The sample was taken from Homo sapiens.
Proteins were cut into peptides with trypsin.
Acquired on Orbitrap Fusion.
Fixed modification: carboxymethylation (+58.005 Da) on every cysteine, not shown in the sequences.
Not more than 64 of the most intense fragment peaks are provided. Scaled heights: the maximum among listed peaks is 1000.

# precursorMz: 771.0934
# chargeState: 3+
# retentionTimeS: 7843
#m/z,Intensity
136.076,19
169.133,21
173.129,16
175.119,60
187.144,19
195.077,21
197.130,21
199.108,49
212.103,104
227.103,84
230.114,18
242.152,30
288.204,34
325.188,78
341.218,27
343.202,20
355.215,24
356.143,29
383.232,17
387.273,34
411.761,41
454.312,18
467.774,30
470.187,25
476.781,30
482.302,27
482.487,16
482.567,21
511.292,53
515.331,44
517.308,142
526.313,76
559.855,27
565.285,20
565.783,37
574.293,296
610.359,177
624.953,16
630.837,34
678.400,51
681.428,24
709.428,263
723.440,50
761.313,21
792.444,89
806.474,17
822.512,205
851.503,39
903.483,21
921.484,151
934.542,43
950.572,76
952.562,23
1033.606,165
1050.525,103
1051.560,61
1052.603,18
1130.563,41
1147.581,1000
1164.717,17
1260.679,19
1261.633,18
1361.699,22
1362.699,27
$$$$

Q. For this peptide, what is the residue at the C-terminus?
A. Arginine [R].

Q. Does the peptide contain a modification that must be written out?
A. Negative.

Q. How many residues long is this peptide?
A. Residue count: 20.

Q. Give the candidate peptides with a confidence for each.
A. VPATLQVLQTLPEENYQVLR (confidence 99%)

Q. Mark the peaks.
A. {"imm(Y)": 136.076, "a2": 169.133, "y1": 175.119, "b2": 197.130, "int. PE-CO": 199.108, "int. QT-H2O": 212.103, "int. PE": 227.103, "int. QT": 230.114, "int. LQ": 242.152, "y2": 288.204, "int. TLQ-H2O": 325.188, "int. LQV": 341.218, "int. TLQ": 343.202, "int. PATL": 383.232, "y3": 387.273, "int. PEEN": 470.187, "b5": 482.302, "int. PATLQ": 511.292, "y4": 515.331, "y9-H2O++": 565.285, "y9-NH3++": 565.783, "y9++": 574.293, "b6": 610.359, "y10++": 630.837, "y5": 678.400, "b7": 709.428, "int. PEENYQ": 761.313, "y6": 792.444, "b8": 822.512, "y7-H2O": 903.483, "y7": 921.484, "b9": 950.572, "b10-H2O": 1033.606, "y8": 1050.525, "y9-NH3": 1130.563, "y9": 1147.581, "b11": 1164.717, "y10": 1260.679, "y11": 1361.699, "y11 M+1": 1362.699}

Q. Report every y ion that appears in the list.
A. y1, y2, y3, y4, y5, y6, y7, y8, y9, y10 and y11.

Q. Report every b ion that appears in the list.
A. b2, b5, b6, b7, b8, b9 and b11.